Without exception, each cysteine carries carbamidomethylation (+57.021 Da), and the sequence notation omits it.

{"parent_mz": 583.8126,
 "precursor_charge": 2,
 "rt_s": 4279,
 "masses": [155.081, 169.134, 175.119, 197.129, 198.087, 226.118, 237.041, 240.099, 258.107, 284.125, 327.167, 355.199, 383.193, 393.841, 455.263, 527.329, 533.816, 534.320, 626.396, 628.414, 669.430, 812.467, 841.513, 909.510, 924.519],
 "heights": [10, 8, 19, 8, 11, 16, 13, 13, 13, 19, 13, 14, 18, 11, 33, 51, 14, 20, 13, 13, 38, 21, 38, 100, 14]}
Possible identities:
- EQPGEVPALAR, 0.99
Theoretical neutral mass: 1165.6091 Da
Protein match: 3-hydroxyisobutyryl-CoA hydrolase (PA0744, Q9I5I5)
Protein positions: 79-89
Protein's organism: Pseudomonas aeruginosa
Interpreted peaks:
909.510  y9
527.329  y5
455.263  y9^2+
812.467  y8
284.125  int(PGE)
175.119  y1
383.193  int(PGEV)
226.118  int(QP)
327.167  a3
240.099  b2-18
626.396  y6
258.107  b2
155.081  int(PG)
197.129  int(VP)
169.134  int(VP-28)

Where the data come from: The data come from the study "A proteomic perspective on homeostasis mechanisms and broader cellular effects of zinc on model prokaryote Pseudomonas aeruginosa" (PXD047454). Origin (species): Pseudomonas aeruginosa PAO1. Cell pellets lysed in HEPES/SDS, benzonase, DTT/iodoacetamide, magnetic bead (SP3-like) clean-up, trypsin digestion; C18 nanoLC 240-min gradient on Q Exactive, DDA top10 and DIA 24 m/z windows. Sample conditions: material: cells; medium: M9 minimal medium; time: 16 h (mid-log phase). Protease used: trypsin. For these measurements the instrument was Q Exactive.